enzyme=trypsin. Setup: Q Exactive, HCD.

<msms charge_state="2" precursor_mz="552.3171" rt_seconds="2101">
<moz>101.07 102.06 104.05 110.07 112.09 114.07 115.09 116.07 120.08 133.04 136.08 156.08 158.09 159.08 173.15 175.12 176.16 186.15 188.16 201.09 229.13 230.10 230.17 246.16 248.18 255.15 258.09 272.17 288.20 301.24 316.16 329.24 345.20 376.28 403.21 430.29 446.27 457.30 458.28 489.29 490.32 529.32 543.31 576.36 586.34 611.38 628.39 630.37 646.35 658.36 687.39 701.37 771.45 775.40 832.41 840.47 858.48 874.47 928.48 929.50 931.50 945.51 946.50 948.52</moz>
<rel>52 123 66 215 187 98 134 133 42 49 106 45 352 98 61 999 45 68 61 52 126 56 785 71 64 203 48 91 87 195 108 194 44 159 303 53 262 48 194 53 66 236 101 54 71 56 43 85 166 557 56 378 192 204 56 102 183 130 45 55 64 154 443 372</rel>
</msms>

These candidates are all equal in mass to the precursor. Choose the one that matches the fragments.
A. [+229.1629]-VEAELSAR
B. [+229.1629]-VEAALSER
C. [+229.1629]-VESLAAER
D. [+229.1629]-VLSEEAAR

Candidate A.

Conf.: confident, 99%
Fragment annotation:
y1 175.12
y2 246.16
y4 446.27
y6 646.35
y7 775.40
b1 329.24
b2 458.28
b3 529.32
b4 658.36
b5 771.45
b6 858.48
y1-NH3 158.09
y2-NH3 229.13
y3-NH3 316.16
b6-H2O 840.47
a1 301.24
a2 430.29
a4 630.37
parent-H2O^2 543.31
int(SA) 159.08
int(EA) 201.09
E immonium 102.06
R-NH3 immonium 112.09
tag ion 230.17